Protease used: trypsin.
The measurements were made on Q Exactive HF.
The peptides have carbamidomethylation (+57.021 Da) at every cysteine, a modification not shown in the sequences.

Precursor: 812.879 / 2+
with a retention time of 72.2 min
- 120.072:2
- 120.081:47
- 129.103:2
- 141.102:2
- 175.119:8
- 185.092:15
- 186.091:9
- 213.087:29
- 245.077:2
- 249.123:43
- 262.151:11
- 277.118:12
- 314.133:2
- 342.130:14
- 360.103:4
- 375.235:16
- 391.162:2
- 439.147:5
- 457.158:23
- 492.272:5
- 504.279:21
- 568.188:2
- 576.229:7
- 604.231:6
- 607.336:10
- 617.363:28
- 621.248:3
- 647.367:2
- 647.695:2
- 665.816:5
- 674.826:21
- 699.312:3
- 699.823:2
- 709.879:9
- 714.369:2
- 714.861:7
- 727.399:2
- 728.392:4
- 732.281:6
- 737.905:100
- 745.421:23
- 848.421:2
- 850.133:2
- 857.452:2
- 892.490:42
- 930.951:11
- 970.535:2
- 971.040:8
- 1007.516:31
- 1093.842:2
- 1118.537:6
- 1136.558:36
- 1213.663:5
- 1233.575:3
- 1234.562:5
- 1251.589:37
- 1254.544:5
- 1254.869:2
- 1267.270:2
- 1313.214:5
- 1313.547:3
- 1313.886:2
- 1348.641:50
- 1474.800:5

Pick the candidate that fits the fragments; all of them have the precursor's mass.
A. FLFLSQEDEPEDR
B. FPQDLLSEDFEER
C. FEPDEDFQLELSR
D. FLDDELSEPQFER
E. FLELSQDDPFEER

(C)
How many b and y ions match? 1 for A, 2 for B, 13 for C, 1 for D and 1 for E.

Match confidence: 0.99
Annotation:
  120.081 F immonium
  175.119 y1
  185.092 int PD-CO
  213.087 int PD
  245.077 int DE
  249.123 a2
  262.151 y2
  277.118 b2
  342.130 int EPD
  360.103 int DED
  375.235 y3
  391.162 int DFQ
  457.158 int PDED
  504.279 y4
  617.363 y5
  665.816 y11-H2O(2+)
  674.826 y11(2+)
  728.392 y6-NH3
  732.281 int PDEDFQ
  745.421 y6
  892.490 y7
  1007.516 y8
  1136.558 y9
  1233.575 y10-H2O
  1234.562 y10-NH3
  1251.589 y10
  1348.641 y11